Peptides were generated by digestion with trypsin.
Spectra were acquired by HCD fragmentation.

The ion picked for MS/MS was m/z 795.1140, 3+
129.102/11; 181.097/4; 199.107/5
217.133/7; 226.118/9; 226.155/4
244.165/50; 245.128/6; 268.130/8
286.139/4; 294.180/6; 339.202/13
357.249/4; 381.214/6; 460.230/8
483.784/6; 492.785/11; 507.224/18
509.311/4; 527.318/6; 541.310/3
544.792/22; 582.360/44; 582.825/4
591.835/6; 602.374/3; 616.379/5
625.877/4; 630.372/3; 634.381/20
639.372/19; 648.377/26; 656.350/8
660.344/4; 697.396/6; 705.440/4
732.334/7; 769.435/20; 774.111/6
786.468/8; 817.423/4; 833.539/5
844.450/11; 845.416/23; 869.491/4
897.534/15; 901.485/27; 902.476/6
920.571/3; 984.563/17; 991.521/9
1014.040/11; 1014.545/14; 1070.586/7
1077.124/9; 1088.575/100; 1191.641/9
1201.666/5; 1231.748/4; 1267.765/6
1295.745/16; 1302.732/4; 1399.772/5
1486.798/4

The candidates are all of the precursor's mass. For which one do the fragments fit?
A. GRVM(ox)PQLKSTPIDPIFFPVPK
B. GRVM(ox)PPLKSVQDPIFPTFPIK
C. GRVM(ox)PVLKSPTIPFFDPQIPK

The answer is C, GRVM(ox)PVLKSPTIPFFDPQIPK. Counting the matched b and y ions gives 4 for A, 5 for B and 24 for C.

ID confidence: 99%
Fragment matches:
* 129.102 = y1-H2O
* 181.097 = internal PT-H2O
* 199.107 = internal PT
* 217.133 = internal PF-CO
* 226.118 = internal PQ
* 226.155 = y2-H2O
* 244.165 = y2
* 245.128 = internal PF
* 268.130 = internal SPT-H2O
* 286.139 = internal SPT
* 339.202 = internal PQI
* 357.249 = y3
* 460.230 = b4
* 483.784 = b9-H2O²⁺
* 492.785 = b9²⁺
* 507.224 = internal PFFD
* 541.310 = b10²⁺
* 544.792 = y9²⁺
* 582.360 = y5
* 582.825 = b11-H2O²⁺
* 591.835 = b11²⁺
* 639.372 = b12-H2O²⁺
* 648.377 = b12²⁺
* 656.350 = b6
* 697.396 = y6
* 705.440 = b7-CH4SO
* 732.334 = internal PFFDPQ
* 769.435 = b7
* 833.539 = b8-CH4SO
* 844.450 = y7
* 897.534 = b8
* 901.485 = b16²⁺
* 920.571 = b9-CH4SO
* 984.563 = b9
* 991.521 = y8
* 1014.040 = b18²⁺
* 1014.545 = b18²⁺ isotope
* 1070.586 = b19²⁺
* 1088.575 = y9
* 1201.666 = y10
* 1231.748 = b12-CH4SO
* 1295.745 = b12
* 1399.772 = y12
* 1486.798 = y13